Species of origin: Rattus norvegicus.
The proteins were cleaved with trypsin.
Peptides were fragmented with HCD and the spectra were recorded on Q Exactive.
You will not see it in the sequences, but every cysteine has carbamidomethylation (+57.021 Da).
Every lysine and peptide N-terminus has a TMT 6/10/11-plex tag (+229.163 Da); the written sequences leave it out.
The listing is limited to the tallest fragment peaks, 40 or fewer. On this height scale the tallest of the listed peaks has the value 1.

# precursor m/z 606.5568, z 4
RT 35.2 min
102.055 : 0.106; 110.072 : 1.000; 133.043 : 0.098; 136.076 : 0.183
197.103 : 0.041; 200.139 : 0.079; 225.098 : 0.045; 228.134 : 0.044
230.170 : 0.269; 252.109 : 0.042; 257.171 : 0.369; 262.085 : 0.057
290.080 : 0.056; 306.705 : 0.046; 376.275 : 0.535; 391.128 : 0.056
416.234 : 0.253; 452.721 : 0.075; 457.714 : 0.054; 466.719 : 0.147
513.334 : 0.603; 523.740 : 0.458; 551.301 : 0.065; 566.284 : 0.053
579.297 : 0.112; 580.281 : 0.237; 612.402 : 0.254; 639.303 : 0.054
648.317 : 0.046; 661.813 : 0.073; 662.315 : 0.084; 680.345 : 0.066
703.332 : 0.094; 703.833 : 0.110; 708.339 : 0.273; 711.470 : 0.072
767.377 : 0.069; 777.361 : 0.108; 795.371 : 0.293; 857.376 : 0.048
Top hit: ADYESHNLYTCEVVHK
How sure: 99%
Mods: only the fixed ones; Error: -0.5 ppm; Share of listed intensity explained: 96%; Backbone bonds with an ion: 12 of 15; Residues the ladder does not order: A1-D2, T10-E12
Fragment annotation: 376.275 (y1), 513.334 (y2), 257.171 (y2 2+), 612.402 (y3), 306.705 (y3 2+), 711.470 (y4), 551.301 (y7 2+), 416.234 (b2), 579.297 (b3), 708.339 (b4), 795.371 (b5), 466.719 (b6 2+), 523.740 (b7 2+), 580.281 (b8 2+), 661.813 (b9 2+), 777.361 (b5-H2O), 457.714 (b6-H2O 2+), 703.332 (b10-H2O 2+), 680.345 (a4), 767.377 (a5), 197.103 (int(SH-CO)), 200.139 (int(NL-CO)), 225.098 (int(SH)), 228.134 (int(NL)), 252.109 (int(HN)), 262.085 (int(TC)), 290.080 (int(CE)), 391.128 (int(TCE)), 102.055 (Imm-E), 110.072 (Imm-H), 133.043 (Imm-C(cam)), 136.076 (Imm-Y), 230.170 (cleaved tag), 662.315 (b9 2+ M+1), 703.833 (b10-H2O 2+ M+1)